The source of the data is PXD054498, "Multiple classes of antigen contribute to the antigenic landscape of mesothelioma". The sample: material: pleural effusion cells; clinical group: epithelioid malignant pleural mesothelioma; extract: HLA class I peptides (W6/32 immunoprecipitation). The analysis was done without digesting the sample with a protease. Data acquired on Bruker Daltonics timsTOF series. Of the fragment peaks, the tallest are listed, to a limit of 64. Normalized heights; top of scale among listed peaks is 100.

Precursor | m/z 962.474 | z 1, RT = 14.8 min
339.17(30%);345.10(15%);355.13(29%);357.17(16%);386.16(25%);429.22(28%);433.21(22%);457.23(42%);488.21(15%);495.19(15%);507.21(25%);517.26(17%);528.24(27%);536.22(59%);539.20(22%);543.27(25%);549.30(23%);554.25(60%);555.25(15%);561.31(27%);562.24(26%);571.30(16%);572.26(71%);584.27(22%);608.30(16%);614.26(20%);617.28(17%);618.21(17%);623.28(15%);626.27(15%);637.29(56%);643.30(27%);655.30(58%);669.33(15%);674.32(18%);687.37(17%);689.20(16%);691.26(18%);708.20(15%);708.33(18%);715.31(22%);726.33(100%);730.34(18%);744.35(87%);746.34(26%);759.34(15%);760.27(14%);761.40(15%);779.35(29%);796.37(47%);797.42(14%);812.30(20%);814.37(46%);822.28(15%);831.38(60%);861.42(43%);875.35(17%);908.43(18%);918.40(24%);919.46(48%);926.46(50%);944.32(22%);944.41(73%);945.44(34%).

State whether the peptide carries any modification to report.
No, there is none to report.

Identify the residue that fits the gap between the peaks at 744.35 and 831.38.
The step is 87.03; serine (S) has residue mass 87.03 and matches it.

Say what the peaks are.
861.42	y10
357.17	b4
572.26	b7
744.35	b9
831.38	b10
517.26	y6-18
554.25	b7-18
655.30	b8-18
726.33	b9-18
945.44	parent-17
555.25	b7-18 isotope

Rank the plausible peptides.
1) TPSAAGSTASL (confidence 99%)

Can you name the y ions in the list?
y10.